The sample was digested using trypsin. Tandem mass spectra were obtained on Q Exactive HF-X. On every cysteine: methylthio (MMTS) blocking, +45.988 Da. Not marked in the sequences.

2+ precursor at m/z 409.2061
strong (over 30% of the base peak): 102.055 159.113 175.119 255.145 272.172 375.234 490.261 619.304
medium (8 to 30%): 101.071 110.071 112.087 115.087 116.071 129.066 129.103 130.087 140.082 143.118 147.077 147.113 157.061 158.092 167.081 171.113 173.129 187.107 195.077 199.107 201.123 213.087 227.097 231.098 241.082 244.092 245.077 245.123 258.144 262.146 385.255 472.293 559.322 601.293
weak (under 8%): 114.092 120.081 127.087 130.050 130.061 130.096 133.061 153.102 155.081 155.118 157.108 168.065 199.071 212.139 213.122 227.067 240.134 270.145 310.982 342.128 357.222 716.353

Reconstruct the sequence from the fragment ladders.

The 2+ precursor ion, m/z 409.2061, has neutral mass 816.398 Da.

Start at 19.018 (water plus a proton) and follow the y series from the C-terminus:
y1 175.119: +156.101 = R
y2 262.146: +87.027 = S
y3 375.234: +113.088 = L/I
y4 490.261: +115.027 = D
y5 619.304: +129.043 = E
y6 716.353: +97.049 = P
Subtracting the last y ion from MH+: 101.05 = T

This spectrum was matched to TPEDLSR, which has a computed mass of 816.398 Da. The ladders do not distinguish L from I.

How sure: 0.99
Peaks accounted for: 102.055 -> immonium E | 112.087 -> immonium R-NH3 | 157.108 -> y1-H2O | 158.092 -> y1-NH3 | 171.113 -> a2 | 175.119 -> y1 | 199.107 -> b2 | 245.123 -> y2-NH3 | 262.146 -> y2 | 342.128 -> int. PED | 357.222 -> y3-H2O | 375.234 -> y3 | 490.261 -> y4 | 601.293 -> y5-H2O | 619.304 -> y5 | 716.353 -> y6